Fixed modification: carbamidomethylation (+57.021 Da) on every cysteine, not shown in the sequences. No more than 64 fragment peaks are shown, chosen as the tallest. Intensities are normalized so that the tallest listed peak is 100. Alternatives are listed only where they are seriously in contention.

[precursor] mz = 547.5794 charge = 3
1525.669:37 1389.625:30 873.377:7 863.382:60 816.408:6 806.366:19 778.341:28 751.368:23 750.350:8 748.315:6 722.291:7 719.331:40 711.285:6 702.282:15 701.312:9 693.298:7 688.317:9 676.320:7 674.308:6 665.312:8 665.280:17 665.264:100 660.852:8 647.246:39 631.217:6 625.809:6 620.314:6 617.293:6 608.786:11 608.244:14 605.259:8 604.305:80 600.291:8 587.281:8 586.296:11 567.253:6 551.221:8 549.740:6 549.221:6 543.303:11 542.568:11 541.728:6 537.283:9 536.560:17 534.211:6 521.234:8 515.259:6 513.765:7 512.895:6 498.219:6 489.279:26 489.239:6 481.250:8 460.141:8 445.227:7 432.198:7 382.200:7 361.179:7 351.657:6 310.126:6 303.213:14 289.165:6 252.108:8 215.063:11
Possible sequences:
#1 NHGPDSGIGSDN(+0.98)GEKR | very high, 98%
Mods: deamidation on N12; Molecular formula: C64H101N23O28; Calculated monoisotopic mass: 1639.7186 Da; Mass error: -1.4 ppm; Cleavages seen: 9 of 15; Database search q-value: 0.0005; Species: Mus musculus; Observed mass: 1639.716 Da; Order taken from the database: N1-H2, G3-S6, G13-E14, K15-R16
Identified fragments:
1525.669:37[unknown] 1389.625:30[y14] 873.377:7[unknown] 863.382:60[y8] 816.408:6[unknown] 806.366:19[y7] 778.341:28[b8] 751.368:23[unknown] 750.350:8[a8] 748.315:6[unknown] 722.291:7[unknown] 719.331:40[y6] 711.285:6[unknown] 702.282:15[unknown] 701.312:9[y6-H2O] 693.298:7[unknown] 688.317:9[unknown] 676.320:7[unknown] 674.308:6[unknown] 665.312:8[unknown] 665.280:17[unknown] 665.264:100[b7] 660.852:8[unknown] 647.246:39[b7-H2O] 631.217:6[unknown] 625.809:6[unknown] 620.314:6[unknown] 617.293:6[unknown] 608.786:11[unknown] 608.244:14[b6] 605.259:8[unknown] 604.305:80[y5] 600.291:8[unknown] 587.281:8[y5-NH3] 586.296:11[y5-H2O] 567.253:6[unknown] 551.221:8[unknown] 549.740:6[unknown] 549.221:6[unknown] 543.303:11[unknown] 542.568:11[unknown] 541.728:6[unknown] 537.283:9[unknown] 536.560:17[unknown] 534.211:6[unknown] 521.234:8[unknown] 515.259:6[unknown] 513.765:7[unknown] 512.895:6[unknown] 498.219:6[unknown] 489.279:26[y4] 489.239:6[unknown] 481.250:8[unknown] 460.141:8[unknown] 445.227:7[unknown] 432.198:7[y8^2] 382.200:7[unknown] 361.179:7[unknown] 351.657:6[y6-NH3^2] 310.126:6[unknown] 303.213:14[y2] 289.165:6[unknown] 252.108:8[b2] 215.063:11[unknown]

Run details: The sample was taken from Mus musculus. Conditions of this sample: material: bone marrow myeloma cells; treatment: immunoprecipitation with anti-YBX1 antibody; extract: YBX1 immunoprecipitate, in-gel trypsin digest. The protease used was trypsin. Mass spectrometer: Q Exactive HF. Fragmentation method: CID.